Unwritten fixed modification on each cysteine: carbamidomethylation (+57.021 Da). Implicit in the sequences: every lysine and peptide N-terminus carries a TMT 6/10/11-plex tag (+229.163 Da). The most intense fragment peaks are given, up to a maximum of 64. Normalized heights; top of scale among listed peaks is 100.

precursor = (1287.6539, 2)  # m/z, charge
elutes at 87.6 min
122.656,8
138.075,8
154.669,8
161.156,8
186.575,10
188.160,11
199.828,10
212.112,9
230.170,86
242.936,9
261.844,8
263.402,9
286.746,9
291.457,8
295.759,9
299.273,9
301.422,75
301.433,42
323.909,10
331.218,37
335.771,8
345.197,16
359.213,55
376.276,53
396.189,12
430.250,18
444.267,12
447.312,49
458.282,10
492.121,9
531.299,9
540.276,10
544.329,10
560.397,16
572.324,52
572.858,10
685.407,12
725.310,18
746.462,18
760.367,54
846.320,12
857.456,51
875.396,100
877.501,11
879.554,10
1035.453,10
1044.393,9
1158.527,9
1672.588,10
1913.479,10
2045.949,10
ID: EATNDDPWGPSGQLMGEIAK
Probability correct: 0.99
Alternatives: -
Share of listed intensity explained: 48%
Backbone bonds with an ion: 11 of 19
Organism: Mus musculus
Neutral mass: 2573.293 Da
Ion assignments:
122.656,8 [?]
138.075,8 [?]
154.669,8 [?]
161.156,8 [?]
186.575,10 [?]
188.160,11 [?]
199.828,10 [?]
212.112,9 [?]
230.170,86 [intact tag]
242.936,9 [?]
261.844,8 [?]
263.402,9 [?]
286.746,9 [?]
291.457,8 [?]
295.759,9 [?]
299.273,9 [?]
301.422,75 [?]
301.433,42 [?]
323.909,10 [?]
331.218,37 [a1+]
335.771,8 [?]
345.197,16 [?]
359.213,55 [b1+]
376.276,53 [y1+]
396.189,12 [?]
430.250,18 [b2+]
444.267,12 [?]
447.312,49 [y2+]
458.282,10 [?]
492.121,9 [?]
531.299,9 [b3+]
540.276,10 [?]
544.329,10 [?]
560.397,16 [y3+]
572.324,52 [?]
572.858,10 [?]
685.407,12 [?]
725.310,18 [?]
746.462,18 [y5+]
760.367,54 [b5+]
846.320,12 [?]
857.456,51 [?]
875.396,100 [b6+]
877.501,11 [y6+]
879.554,10 [?]
1035.453,10 [?]
1044.393,9 [?]
1158.527,9 [b8+]
1672.588,10 [?]
1913.479,10 [?]
2045.949,10 [?]

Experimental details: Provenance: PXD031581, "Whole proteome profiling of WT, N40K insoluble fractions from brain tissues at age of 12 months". The sample analysed here came from Mus musculus. Sample conditions: run type: fraction series; material: hippocampus; time: 12 months of age; extract: RIPA-insoluble fraction (8 M urea, 2% SDS); tmt mix: wild type and N40K transgenic; fraction: 35. The peptides come from proteins digested with trypsin. These are HCD spectra acquired on Q Exactive HF.